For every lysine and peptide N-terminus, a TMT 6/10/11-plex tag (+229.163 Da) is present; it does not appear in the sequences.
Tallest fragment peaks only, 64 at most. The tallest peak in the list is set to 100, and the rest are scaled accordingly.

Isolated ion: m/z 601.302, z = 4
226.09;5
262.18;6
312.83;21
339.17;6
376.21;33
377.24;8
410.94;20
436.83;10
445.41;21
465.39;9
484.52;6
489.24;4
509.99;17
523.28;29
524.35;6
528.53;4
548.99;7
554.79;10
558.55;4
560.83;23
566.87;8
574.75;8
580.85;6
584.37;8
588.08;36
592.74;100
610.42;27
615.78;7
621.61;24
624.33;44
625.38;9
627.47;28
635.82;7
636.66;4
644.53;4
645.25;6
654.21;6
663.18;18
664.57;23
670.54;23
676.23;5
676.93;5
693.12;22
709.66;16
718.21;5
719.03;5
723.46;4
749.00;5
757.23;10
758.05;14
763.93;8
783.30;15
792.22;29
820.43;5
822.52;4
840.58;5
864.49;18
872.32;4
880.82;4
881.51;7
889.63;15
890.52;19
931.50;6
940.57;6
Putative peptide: GFDNPEENSSEFPVTFK, 99%
Modified residues: only the fixed ones; Theoretical neutral mass: 2401.1844 Da; Cleavages seen: 11 of 16; Protein match: MAX gene-associated protein (MGA, Q8IWI9); Location: 2119-2135; Taxon: Homo sapiens; Stretches of unproven order: G1-N4, P5-E6, S10-E11
Peak labels: y_2^2 = 262.18, y_3^2 = 312.83, y_1 = 376.21, y_1 iso1 = 377.24, y_5^2 = 410.94, y_2 = 523.28, y_2 iso1 = 524.35, b_8^2 = 566.87, y_8^2 = 592.74, b_9^2 = 610.42, y_3 = 624.33, y_3 iso1 = 625.38, y_9^2 = 635.82, b_4 = 663.18, y_10^2 = 693.12, b_11^2 = 718.21, y_4 = 723.46, y_11^2 = 757.23, y_5 = 820.43, b_6-NH3 = 872.32, b_14-H2O^2 = 880.82, b_15^2 = 940.57

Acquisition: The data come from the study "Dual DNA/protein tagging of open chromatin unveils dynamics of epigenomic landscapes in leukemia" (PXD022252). Species sampled: Homo sapiens. Sample details: material: nuclear lysate; extract: streptavidin enrichment of biotin-tagged chromatin proteins. The digestion used trypsin. The mass spectrometer used was LTQ Orbitrap, with CID as the fragmentation method. Fragment tolerance: 0.5 m/z.